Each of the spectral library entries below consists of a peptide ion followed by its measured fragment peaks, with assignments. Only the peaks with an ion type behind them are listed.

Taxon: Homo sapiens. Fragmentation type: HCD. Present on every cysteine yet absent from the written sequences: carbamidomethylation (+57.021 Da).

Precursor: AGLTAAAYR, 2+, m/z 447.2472
mz: 101.072, int: 4 <a2+>;
mz: 129.067, int: 8 <b2+>;
mz: 136.077, int: 9 <imm(Y)>;
mz: 143.119, int: 11 <internal GL-CO>;
mz: 145.098, int: 8 <internal TA-CO>;
mz: 155.082, int: 4 <internal TA-H2O>;
mz: 158.093, int: 5 <y1-NH3+>;
mz: 171.114, int: 4 <internal GL>;
mz: 173.093, int: 8 <internal TA>;
mz: 175.120, int: 19 <y1+>;
mz: 187.145, int: 7 <internal LT-CO>;
mz: 197.130, int: 7 <internal LT-H2O>;
mz: 215.140, int: 9 <internal LT>;
mz: 242.151, int: 11 <b3+>;
mz: 244.130, int: 5 <internal TAA>;
mz: 254.151, int: 6 <internal GLT-H2O>;
mz: 272.162, int: 7 <internal GLT>;
mz: 315.168, int: 4 <internal TAAA>;
mz: 317.671, int: 3 <y6-H2O++>;
mz: 321.158, int: 15 <y2-NH3+>;
mz: 325.189, int: 8 <b4-H2O+>;
mz: 338.184, int: 7 <y2+>;
mz: 343.200, int: 7 <b4+>;
mz: 374.213, int: 4 <y7-H2O++>;
mz: 392.195, int: 6 <y3-NH3+>;
mz: 402.724, int: 9 <y8-H2O++>;
mz: 409.222, int: 18 <y3+>;
mz: 463.233, int: 4 <y4-NH3+>;
mz: 480.259, int: 60 <y4+>;
mz: 551.297, int: 76 <y5+>;
mz: 634.335, int: 4 <y6-H2O+>;
mz: 652.345, int: 100 <y6+>;
mz: 765.431, int: 7 <y7+>;
mz: 822.453, int: 12 <y8+>
Confidence: 99%

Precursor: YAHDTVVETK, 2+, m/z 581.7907
mz: 110.072, int: 56 <imm(H)>;
mz: 129.102, int: 31 <y1-H2O+>;
mz: 130.086, int: 21 <y1-NH3+>;
mz: 136.076, int: 30 <imm(Y)>;
mz: 147.113, int: 26 <y1+>;
mz: 207.113, int: 23 <a2+>;
mz: 209.103, int: 9 <internal AH>;
mz: 230.149, int: 15 <y2-H2O+>;
mz: 235.107, int: 7 <b2+>;
mz: 248.160, int: 75 <y2+>;
mz: 253.093, int: 28 <internal HD>;
mz: 359.192, int: 23 <y3-H2O+>;
mz: 372.167, int: 23 <b3+>;
mz: 377.202, int: 11 <y3+>;
mz: 415.218, int: 7 <internal DTVV>;
mz: 453.208, int: 9 <internal HDTV>;
mz: 455.735, int: 15 <y8-H2O++>;
mz: 464.740, int: 100 <y8++>;
mz: 476.272, int: 14 <y4+>;
mz: 487.192, int: 16 <b4+>;
mz: 500.258, int: 20 <y9++>;
mz: 570.229, int: 7 <b5-H2O+>;
mz: 588.240, int: 11 <b5+>;
mz: 669.301, int: 14 <b6-H2O+>;
mz: 676.387, int: 19 <y6+>;
mz: 687.311, int: 22 <b6+>;
mz: 786.377, int: 11 <b7+>;
mz: 791.413, int: 42 <y7+>;
mz: 915.413, int: 15 <b8+>;
mz: 928.473, int: 21 <y8+>
Confidence: 99%

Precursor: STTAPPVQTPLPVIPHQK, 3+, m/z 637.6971
mz: 129.103, int: 4 <y1-H2O+>;
mz: 147.113, int: 5 <y1+>;
mz: 161.093, int: 5 <a2+>;
mz: 189.088, int: 8 <b2+>;
mz: 197.129, int: 3 <internal PV>;
mz: 272.126, int: 20 <b3-H2O+>;
mz: 290.136, int: 5 <b3+>;
mz: 294.182, int: 5 <internal PPV>;
mz: 343.163, int: 16 <b4-H2O+>;
mz: 361.173, int: 4 <b4+>;
mz: 409.750, int: 21 <y7++>;
mz: 422.242, int: 5 <internal PPVQ>;
mz: 509.286, int: 34 <y4+>;
mz: 523.290, int: 8 <internal PPVQT>;
mz: 622.370, int: 4 <y5+>;
mz: 727.433, int: 3 <y13++>;
mz: 766.955, int: 5 <y14-H2O++>;
mz: 775.960, int: 100 <y14++>;
mz: 818.493, int: 30 <y7+>;
mz: 1028.630, int: 15 <y9+>;
mz: 1129.678, int: 4 <y10+>
Confidence: 99%

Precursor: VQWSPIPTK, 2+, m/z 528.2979
mz: 129.102, int: 14 <y1-H2O+>;
mz: 130.086, int: 6 <y1-NH3+>;
mz: 147.113, int: 15 <y1+>;
mz: 159.091, int: 6 <imm(W)>;
mz: 171.112, int: 7 <internal PT-CO>;
mz: 183.149, int: 9 <internal PI-CO>;
mz: 199.108, int: 5 <internal PT>;
mz: 200.139, int: 6 <a2+>;
mz: 211.107, int: 28 <b2-NH3+>;
mz: 211.144, int: 5 <internal PI>;
mz: 228.134, int: 62 <b2+>;
mz: 248.160, int: 8 <y2+>;
mz: 327.204, int: 10 <y3-H2O+>;
mz: 345.213, int: 100 <y3+>;
mz: 469.760, int: 12 <y8-H2O++>;
mz: 484.254, int: 5 <internal WSPI>;
mz: 555.350, int: 32 <y5+>;
mz: 642.380, int: 19 <y6+>;
mz: 810.452, int: 6 <y7-H2O+>;
mz: 828.460, int: 61 <y7+>;
mz: 939.490, int: 5 <y8-NH3+>
Confidence: 99%